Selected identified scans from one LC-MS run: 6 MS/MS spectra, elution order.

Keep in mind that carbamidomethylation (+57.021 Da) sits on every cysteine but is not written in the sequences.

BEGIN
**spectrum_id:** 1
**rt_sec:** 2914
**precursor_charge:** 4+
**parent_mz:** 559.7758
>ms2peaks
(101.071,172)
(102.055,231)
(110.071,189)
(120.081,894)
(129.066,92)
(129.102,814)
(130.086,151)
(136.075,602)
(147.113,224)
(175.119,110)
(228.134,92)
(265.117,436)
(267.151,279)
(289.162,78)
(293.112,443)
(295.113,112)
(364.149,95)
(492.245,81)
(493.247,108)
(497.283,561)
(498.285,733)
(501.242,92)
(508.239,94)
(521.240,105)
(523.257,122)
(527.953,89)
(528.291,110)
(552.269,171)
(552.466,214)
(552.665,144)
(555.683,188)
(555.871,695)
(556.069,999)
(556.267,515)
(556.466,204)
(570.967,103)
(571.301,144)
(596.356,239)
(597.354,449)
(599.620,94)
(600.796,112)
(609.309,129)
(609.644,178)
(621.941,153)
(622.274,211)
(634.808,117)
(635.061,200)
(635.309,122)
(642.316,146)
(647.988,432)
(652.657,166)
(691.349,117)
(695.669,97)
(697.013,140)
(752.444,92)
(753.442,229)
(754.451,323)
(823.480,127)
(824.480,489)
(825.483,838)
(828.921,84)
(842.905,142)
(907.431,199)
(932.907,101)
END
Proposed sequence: FFKESSEEEREHAEQLIK, probability 90%
Molecular formula: C98H150N26O34
Cleavages seen: 7 of 17
Precursor neutral mass: 2235.074 Da
Order not shown by the fragments: S5-E7, E8-Q15
Interpreted peaks: 147.113 = y1; 691.349 = y11(2+); 842.905 = y14(2+); 907.431 = y15(2+); 647.988 = y16(3+); 697.013 = y17(3+); 621.941 = b15(3+); 129.102 = y1-H2O; 130.086 = y1-NH3; 267.151 = a2; 101.071 = imm(Q); 102.055 = imm(E); 110.071 = imm(H); 120.081 = imm(F); 622.274 = b15(3+) iso1
Probable co-eluting peptide: YEAGVVPPGAR, charge 2, m/z 558.30; its peaks: 175.119 = y1; 293.112 = b2; 364.149 = b3; 497.283 = y5; 752.444 = y8; 823.480 = y9

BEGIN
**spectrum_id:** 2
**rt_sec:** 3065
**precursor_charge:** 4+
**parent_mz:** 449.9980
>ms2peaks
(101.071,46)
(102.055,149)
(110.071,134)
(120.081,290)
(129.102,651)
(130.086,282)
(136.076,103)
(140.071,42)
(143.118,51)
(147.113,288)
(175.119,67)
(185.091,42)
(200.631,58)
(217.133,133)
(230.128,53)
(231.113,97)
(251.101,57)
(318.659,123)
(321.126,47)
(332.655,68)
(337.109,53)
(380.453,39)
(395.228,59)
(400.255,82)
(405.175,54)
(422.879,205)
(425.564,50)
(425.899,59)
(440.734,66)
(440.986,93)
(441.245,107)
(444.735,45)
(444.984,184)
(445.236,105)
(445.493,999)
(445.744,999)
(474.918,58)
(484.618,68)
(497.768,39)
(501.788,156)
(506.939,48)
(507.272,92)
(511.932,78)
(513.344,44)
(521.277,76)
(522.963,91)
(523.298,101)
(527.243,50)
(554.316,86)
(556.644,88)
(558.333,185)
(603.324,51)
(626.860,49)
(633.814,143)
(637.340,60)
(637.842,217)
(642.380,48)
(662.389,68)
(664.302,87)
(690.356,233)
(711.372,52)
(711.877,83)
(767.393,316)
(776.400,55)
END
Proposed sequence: ETDKAHIFRADLPGVK, probability 99%
Molecular formula: C80H129N23O24
Cleavages seen: 11 of 15
Precursor neutral mass: 1795.963 Da
Order not shown by the fragments: F8-D11, P13-G14
Interpreted peaks: 147.113 = y1; 400.255 = y4; 200.631 = y4(2+); 513.344 = y5; 501.788 = y9(2+); 558.333 = y10(2+); 626.860 = y11(2+); 662.389 = y12(2+); 484.618 = y13(3+); 522.963 = y14(3+); 556.644 = y15(3+); 776.400 = b14(2+); 129.102 = y1-H2O; 130.086 = y1-NH3; 527.243 = b5-H2O; 664.302 = b6-H2O; 332.655 = b6-H2O(2+); 633.814 = b11-H2O(2+); 690.356 = b12-H2O(2+); 767.393 = b14-H2O(2+); 102.055 = a1; 445.493 = prec-H2O(4+); 445.744 = prec-NH3(4+); 554.316 = internal HIFR; 110.071 = imm(H); 120.081 = imm(F); 523.298 = y14(3+) iso1

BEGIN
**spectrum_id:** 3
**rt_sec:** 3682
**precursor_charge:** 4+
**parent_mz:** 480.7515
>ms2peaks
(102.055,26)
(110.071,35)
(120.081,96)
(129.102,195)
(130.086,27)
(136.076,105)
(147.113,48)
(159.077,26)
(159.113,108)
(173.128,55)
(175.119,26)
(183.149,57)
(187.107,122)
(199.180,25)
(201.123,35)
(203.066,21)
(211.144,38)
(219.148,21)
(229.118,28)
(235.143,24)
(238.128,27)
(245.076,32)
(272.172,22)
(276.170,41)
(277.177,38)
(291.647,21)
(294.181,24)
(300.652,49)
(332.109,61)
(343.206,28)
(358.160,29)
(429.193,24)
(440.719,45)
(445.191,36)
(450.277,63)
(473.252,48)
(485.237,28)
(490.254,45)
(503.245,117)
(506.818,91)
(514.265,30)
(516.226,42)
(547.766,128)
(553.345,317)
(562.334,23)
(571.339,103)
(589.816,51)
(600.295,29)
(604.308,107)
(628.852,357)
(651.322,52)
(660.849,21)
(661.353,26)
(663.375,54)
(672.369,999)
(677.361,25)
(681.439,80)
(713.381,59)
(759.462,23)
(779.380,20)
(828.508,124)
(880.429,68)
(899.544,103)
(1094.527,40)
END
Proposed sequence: SKDTAPLIDVTQHGYFK, probability 99%
Molecular formula: C87H134N22O27
Cleavages seen: 11 of 16
Precursor neutral mass: 1918.977 Da
Order not shown by the fragments: S1-A5, G14-Y15
Interpreted peaks: 147.113 = y1; 294.181 = y2; 514.265 = y4; 651.322 = y5; 779.380 = y6; 880.429 = y7; 440.719 = y7(2+); 490.254 = y8(2+); 1094.527 = y9; 547.766 = y9(2+); 604.308 = y10(2+); 660.849 = y11(2+); 473.252 = y12(3+); 503.245 = b5; 600.295 = b6; 300.652 = b6(2+); 713.381 = b7; 129.102 = y1-H2O; 130.086 = y1-NH3; 276.170 = y2-H2O; 485.237 = b5-H2O; 291.647 = b6-H2O(2+); 110.071 = imm(H); 120.081 = imm(F); 136.076 = imm(Y); 661.353 = y11(2+) iso1
Probable co-eluting peptide: VSDELAFKPIAPR, charge 3, m/z 481.60; its peaks: 175.119 = y1; 187.107 = b2; 272.172 = y2; 343.206 = y3; 553.345 = y5; 681.439 = y6; 828.508 = y7; 899.544 = y8

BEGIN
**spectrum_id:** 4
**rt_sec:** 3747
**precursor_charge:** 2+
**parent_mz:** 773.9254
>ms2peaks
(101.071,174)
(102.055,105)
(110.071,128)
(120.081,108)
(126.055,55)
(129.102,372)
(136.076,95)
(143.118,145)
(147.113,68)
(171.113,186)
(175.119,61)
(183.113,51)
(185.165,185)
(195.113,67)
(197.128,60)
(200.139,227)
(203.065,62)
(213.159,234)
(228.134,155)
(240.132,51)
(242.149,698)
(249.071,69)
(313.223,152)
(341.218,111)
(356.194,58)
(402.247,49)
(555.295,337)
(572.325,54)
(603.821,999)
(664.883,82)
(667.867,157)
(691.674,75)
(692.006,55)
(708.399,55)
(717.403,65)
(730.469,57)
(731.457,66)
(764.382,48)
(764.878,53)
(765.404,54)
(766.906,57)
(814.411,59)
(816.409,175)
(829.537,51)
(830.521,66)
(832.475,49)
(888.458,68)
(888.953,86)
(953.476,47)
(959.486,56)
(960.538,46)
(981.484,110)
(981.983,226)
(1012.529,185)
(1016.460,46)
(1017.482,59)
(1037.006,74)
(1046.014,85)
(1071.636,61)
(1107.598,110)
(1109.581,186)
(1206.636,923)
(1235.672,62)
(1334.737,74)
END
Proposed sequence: AVAVPPPVPAAAEETK, probability 90%
Molecular formula: C70H115N17O22
Cleavages seen: 7 of 15
Precursor neutral mass: 1545.836 Da
Order not shown by the fragments: A1-V2, P7-V8, P9-T15
Interpreted peaks: 147.113 = y1; 816.409 = y8; 1012.529 = y10; 1109.581 = y11; 555.295 = y11(2+); 1206.636 = y12; 603.821 = y12(2+); 171.113 = b2; 242.149 = b3; 341.218 = b4; 129.102 = y1-H2O; 143.118 = a2; 313.223 = a4; 195.113 = internal PP; 197.128 = internal VP; 240.132 = internal PAA; 102.055 = imm(E)

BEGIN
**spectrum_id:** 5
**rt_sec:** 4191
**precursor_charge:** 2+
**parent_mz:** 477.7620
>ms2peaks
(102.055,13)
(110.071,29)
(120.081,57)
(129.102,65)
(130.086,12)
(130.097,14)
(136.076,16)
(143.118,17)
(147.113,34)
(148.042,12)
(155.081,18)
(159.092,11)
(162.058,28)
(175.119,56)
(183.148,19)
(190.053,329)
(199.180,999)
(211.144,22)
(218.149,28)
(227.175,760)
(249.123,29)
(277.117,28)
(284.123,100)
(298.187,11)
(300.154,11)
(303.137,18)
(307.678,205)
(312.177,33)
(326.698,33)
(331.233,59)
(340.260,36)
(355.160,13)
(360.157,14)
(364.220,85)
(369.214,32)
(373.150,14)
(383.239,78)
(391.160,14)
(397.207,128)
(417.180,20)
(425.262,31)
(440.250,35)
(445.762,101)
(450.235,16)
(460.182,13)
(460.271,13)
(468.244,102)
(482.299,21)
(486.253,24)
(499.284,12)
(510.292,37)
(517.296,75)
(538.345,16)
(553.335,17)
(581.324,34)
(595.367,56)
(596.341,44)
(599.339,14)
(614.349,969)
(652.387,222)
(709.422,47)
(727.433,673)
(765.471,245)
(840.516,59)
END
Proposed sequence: [Acetyl]-M[Oxidation]LGGLLHR, probability 99%
Molecular formula: C41H71N13O11S
Cleavages seen: 7 of 7
Precursor neutral mass: 953.509 Da
Order not shown by the fragments: none
Interpreted peaks: 175.119 = y1; 312.177 = y2; 425.262 = y3; 538.345 = y4; 595.367 = y5; 298.187 = y5(2+); 652.387 = y6; 326.698 = y6(2+); 765.471 = y7; 383.239 = y7(2+); 190.053 = b1; 303.137 = b2; 360.157 = b3; 417.180 = b4; 162.058 = a1; 445.762 = prec-CH4SO(2+); 110.071 = imm(H)

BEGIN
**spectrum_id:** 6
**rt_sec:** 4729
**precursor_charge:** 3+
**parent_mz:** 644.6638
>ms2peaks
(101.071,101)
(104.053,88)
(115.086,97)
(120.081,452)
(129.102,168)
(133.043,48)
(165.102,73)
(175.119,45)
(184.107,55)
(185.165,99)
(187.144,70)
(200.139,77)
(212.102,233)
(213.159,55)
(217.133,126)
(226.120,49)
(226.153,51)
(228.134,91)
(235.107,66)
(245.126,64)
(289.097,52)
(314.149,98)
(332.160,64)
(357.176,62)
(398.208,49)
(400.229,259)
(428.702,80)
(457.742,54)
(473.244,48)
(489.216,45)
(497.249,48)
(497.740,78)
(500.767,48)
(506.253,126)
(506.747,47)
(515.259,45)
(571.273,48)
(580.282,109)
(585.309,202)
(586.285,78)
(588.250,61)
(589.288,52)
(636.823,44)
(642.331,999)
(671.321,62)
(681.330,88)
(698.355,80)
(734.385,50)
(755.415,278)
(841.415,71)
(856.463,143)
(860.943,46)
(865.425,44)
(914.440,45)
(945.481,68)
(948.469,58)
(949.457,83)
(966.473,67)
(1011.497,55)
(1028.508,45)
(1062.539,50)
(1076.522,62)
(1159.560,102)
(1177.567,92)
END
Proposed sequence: PNPKVFFDMTIGGQPAGR, probability 90%
Molecular formula: C87H134N24O24S
Cleavages seen: 8 of 17
Precursor neutral mass: 1930.970 Da
Order not shown by the fragments: P1-N2, P3-D8, G13-Q14, P15-G17
Interpreted peaks: 175.119 = y1; 400.229 = y4; 585.309 = y6; 642.331 = y7; 755.415 = y8; 856.463 = y9; 860.943 = y16(2+); 212.102 = b2; 945.481 = b8; 473.244 = b8(2+); 1076.522 = b9; 1177.567 = b10; 589.288 = b10(2+); 1159.560 = b10-H2O; 580.282 = b10-H2O(2+); 636.823 = b11-H2O(2+); 184.107 = a2; 226.120 = internal QP; 226.153 = internal PK; 228.134 = internal IGG; 734.385 = internal PKVFFD; 101.071 = imm(Q); 104.053 = imm(M); 120.081 = imm(F)

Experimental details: Sample details: material: tempeh; extract: SDS lysate, S-Trap tryptic peptides. Peptides were generated by digestion with trypsin. MS2 spectra: HCD, acquired on Orbitrap Exploris 480.